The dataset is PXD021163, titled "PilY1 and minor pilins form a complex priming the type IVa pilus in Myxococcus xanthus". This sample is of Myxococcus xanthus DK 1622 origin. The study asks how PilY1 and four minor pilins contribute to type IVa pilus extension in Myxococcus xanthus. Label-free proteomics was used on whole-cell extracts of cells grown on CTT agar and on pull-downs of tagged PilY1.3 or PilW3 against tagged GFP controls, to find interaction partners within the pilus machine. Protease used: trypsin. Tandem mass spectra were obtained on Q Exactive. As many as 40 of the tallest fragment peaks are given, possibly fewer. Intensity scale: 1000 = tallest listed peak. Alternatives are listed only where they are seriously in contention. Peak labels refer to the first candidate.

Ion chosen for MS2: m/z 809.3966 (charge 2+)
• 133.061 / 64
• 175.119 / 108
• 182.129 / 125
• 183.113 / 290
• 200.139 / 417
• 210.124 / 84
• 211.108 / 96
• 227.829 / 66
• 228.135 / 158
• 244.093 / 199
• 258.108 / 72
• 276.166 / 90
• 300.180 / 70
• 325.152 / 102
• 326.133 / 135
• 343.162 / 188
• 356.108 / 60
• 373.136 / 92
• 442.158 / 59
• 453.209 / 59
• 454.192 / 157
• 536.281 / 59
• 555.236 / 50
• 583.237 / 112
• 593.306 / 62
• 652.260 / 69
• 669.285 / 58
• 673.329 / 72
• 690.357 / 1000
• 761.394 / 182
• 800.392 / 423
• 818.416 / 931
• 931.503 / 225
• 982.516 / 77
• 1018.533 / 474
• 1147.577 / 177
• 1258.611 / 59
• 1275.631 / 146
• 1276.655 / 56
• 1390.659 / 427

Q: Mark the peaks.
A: 175.12 (y1) | 200.14 (a2) | 210.12 (b2-H2O) | 211.11 (b2-NH3) | 228.14 (b2) | 244.09 (int. DQ) | 258.11 (int. QE) | 276.17 (y2) | 325.15 (b3-H2O) | 326.13 (b3-NH3) | 343.16 (b3) | 373.14 (int. DQE) | 453.21 (b4-H2O) | 454.19 (b4-NH3) | 536.28 (y4) | 583.24 (b5-NH3) | 593.31 (y5) | 669.29 (b6-H2O) | 673.33 (y6-NH3) | 690.36 (y6) | 761.39 (y7) | 818.42 (y8) | 931.50 (y9) | 1018.53 (y10) | 1147.58 (y11) | 1258.61 (y12-NH3) | 1275.63 (y12) | 1390.66 (y13)

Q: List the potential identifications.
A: QVDQESIGAPGPYTR
Confidence: 99%
Lower-ranked matches: none

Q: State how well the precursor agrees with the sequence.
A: m/z calculated: 809.3970. Resulting error: -0.5 ppm.

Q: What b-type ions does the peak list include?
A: b2 and b3.

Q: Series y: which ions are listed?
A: y1, y2, y4, y5, y6, y7, y8, y9, y10, y11, y12 and y13.